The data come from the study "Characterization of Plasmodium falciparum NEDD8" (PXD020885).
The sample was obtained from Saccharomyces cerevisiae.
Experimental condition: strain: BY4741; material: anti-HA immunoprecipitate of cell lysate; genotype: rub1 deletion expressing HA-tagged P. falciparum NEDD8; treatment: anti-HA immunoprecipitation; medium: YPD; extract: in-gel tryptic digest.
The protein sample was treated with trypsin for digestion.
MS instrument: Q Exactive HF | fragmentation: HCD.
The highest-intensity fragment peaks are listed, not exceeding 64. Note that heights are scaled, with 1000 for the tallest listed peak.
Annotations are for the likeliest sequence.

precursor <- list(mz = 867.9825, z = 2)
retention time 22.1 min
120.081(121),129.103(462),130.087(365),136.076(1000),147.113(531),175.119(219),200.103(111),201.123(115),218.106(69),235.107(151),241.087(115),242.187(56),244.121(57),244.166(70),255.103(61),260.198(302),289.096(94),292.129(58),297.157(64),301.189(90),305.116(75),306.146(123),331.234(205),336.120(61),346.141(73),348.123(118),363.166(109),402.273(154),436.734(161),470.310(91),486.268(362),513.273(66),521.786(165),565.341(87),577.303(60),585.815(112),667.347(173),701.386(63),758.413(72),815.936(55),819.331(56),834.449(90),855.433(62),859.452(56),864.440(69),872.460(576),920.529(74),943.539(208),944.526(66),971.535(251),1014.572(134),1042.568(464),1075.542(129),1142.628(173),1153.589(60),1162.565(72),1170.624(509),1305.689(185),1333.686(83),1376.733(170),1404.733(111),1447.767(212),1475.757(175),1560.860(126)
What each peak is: 147.11 y1 +K, 260.20 y2 +L, 331.23 y3 +A, 402.27 y4 +A, 565.34 y5 +Y, 470.31 b4, 758.41 b8, 872.46 b9 +N, 436.73 b9(2+), 971.54 b10 +V, 486.27 b10(2+), 1042.57 b11 +A, 521.79 b11(2+), 1170.62 b12 +Q, 585.82 b12(2+), 1333.69 b13 +Y, 667.35 b13(2+), 1404.73 b14 +A, 1475.76 b15 +A, 129.10 y1-H2O, 130.09 y1-NH3, 242.19 y2-H2O, 855.43 b9-NH3, 513.27 b11-NH3(2+), 1153.59 b12-NH3, 577.30 b12-NH3(2+), 943.54 a10, 1014.57 a11, 1142.63 a12, 1305.69 a13, 1376.73 a14, 1447.77 a15, 200.10 internal-AQ, 201.12 internal-VT, 235.11 internal-YA, 292.13 internal-QY, 306.15 internal-YAA, 363.17 internal-AQY, 136.08 imm(Y)
Suggested sequence: RVTISGSGNVAQYAALK, probability 99%
Modified residues: none
Chemical formula: C75H127N23O24
Monoisotopic mass: 1733.9424 Da
Explained intensity: 80%
Bonds covered: 10 of 16
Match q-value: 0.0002
Neutral mass: 1733.950 Da
Stretches of unproven order: R1-I4, S5-G8